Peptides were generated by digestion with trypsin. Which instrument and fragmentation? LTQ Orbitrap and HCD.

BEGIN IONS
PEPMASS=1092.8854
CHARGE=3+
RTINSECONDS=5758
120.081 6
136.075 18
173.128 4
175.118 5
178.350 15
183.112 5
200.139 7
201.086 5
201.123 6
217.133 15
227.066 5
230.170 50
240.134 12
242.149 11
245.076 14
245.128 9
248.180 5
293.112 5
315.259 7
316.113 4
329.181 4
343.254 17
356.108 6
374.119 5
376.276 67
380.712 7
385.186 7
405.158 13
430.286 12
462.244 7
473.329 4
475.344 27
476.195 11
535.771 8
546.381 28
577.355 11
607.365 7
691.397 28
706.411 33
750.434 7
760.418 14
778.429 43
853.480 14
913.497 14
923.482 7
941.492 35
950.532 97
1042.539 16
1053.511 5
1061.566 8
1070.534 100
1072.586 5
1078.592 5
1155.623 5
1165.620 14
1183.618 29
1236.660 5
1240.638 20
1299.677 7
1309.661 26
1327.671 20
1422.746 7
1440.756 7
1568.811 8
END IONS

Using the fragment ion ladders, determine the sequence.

A precursor at m/z 1092.8854 with charge 3+ means a neutral mass of 3275.634 Da.

y fragments, read from the C-terminus, starting with one water and one proton (19.018):
y1 376.276: +357.258 = K(+229.16)
y2 475.344: +99.068 = V
y3 546.381: +71.037 = A
y4 706.411: +160.030 = C(+57.02)
y5 853.480: +147.069 = F
y6 950.532: +97.052 = P
y7 1078.592: +128.060 = Q
y8 1165.620: +87.028 = S
y9 1236.660: +71.040 = A
From the end of the y ladder to the whole peptide (MH+): 2039.98 = an unread stretch

Take a proton (1.007) as the start and read the b series from the N-terminus:
b1 343.254: +342.247 = L/I with the terminal +229.16
b2 430.286: +87.032 = S
b3 577.355: +147.069 = F
b4 691.397: +114.042 = N
b5 778.429: +87.032 = S
b6 941.492: +163.063 = Y
b7 1070.534: +129.042 = E
b8 1183.618: +113.084 = L/I
b9 1240.638: +57.020 = G
b10 1327.671: +87.033 = S
b11 1440.756: +113.085 = L/I
b12 1568.811: +128.055 = Q

Across the two ladders, b 1568.811 to the complement of y 1236.660: 472.18 = an unread stretch

Combined: (+229.16)-LSFNSYELGSLQ{472.18}ASQPFC(+57.02)AVK(+229.16). These steps give only the mass of each gap. Any L could be I.

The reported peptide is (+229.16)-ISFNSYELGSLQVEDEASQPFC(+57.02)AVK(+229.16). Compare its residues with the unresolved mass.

472.18 Da is VEDE, whose residues add up to 472.181.
Peptide mass: 3275.643 Da (calculated).

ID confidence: almost certain, 99%
Ion assignments: 1070.534 [b7]; 950.532 [y6]; 376.276 [y1]; 230.170 [intact tag]; 778.429 [b5]; 941.492 [b6]; 706.411 [y4]; 1183.618 [b8]; 546.381 [y3]; 691.397 [b4]; 475.344 [y2]; 1309.661 [b10-H2O]; 1240.638 [b9]; 1327.671 [b10]; 136.075 [Y immonium]; 343.254 [b1]; 1042.539 [a7]; 217.133 [int. PF-CO]; 1165.620 [y8]; 760.418 [b5-H2O]; 245.076 [int. ED]; 853.480 [y5]; 913.497 [a6]; 405.158 [int. PFC(+57.02)]; 430.286 [b2]; 242.149 [int. LQ]; 476.195 [int. PFC(+57.02)A]; 577.355 [b3]; 245.128 [int. PF]; 1061.566 [y7-NH3]; 1568.811 [b12]; 1422.746 [b11-H2O]; 923.482 [b6-H2O]; 750.434 [a5]; 1299.677 [a10]; 315.259 [a1]; 1440.756 [b11]; 201.123 [int. SL]; 356.108 [int. EDE-H2O]; 120.081 [F immonium]; 1155.623 [a8]; 1078.592 [y7]; 1053.511 [b7-NH3]; 227.066 [int. ED-H2O]; 183.112 [int. SL-H2O]; 1236.660 [y9]; 374.119 [int. EDE]; 293.112 [int. YE]; 201.086 [int. EA]; 173.128 [int. SL-CO]; 316.113 [int. DEA]; 329.181 [int. SLQ]